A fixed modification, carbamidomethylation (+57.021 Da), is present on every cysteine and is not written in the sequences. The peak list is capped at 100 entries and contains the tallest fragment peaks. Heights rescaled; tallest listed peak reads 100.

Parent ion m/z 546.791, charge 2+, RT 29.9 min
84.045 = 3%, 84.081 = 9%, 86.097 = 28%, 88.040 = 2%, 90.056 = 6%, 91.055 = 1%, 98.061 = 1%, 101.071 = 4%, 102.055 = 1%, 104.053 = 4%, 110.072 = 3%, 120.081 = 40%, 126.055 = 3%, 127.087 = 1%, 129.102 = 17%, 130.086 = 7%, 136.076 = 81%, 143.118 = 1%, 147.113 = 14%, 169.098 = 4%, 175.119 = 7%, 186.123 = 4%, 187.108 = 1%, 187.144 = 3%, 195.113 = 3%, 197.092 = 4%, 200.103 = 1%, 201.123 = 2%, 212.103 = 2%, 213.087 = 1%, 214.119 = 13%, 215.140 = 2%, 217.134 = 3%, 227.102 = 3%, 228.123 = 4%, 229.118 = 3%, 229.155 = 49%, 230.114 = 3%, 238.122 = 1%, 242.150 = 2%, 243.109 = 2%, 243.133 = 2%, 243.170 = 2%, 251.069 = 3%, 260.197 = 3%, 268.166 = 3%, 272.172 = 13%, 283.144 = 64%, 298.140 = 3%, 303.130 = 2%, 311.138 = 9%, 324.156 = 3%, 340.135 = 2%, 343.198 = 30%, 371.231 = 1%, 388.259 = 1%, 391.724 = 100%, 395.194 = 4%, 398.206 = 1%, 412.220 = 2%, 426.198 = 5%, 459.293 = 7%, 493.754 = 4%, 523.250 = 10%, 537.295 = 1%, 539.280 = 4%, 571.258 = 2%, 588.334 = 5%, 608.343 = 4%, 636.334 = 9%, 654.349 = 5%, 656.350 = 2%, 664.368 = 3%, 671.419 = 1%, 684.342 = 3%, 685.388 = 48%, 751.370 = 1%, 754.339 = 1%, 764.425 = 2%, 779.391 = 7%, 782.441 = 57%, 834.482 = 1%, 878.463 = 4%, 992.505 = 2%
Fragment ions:
147.113,y1 +K
260.197,y2 +L
388.259,y3 +Q
459.293,y4 +A
588.334,y5 +E
685.388,y6 +P
343.198,y6++
782.441,y7 +P
391.724,y7++
311.138,b2 +YF
129.102,y1-H2O
130.086,y1-NH3
243.170,y2-NH3
371.231,y3-NH3
764.425,y7-H2O
283.144,a2
195.113,internal PP
200.103,internal AQ
227.102,internal PE
242.150,internal QL
298.140,internal PEA
324.156,internal PPE
395.194,internal PPEA
426.198,internal PEAQ
523.250,internal PPEAQ
539.280,internal PEAQL
636.334,internal PPEAQL
84.045,imm E-H2O
84.081,imm K-NH3
86.097,imm L/I
101.071,imm Q
102.055,imm E
120.081,imm F
136.076,imm Y
Best candidate: YFPPEAQLK
ID confidence: secure, 99%
Chemical formula: C53H77N11O14; Backbone bonds with an ion: 7 of 8; From protein: Peptidase, M16 (Pitrilysin) family (MXAN_1624, Q1DBU7); Observed mass: 1091.567 Da

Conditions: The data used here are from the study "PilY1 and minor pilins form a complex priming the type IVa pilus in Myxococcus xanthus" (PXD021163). Species: Myxococcus xanthus DK 1622. Sample details: strain: DK1622 derivative. Digestion protease: trypsin. The spectra were recorded on Q Exactive.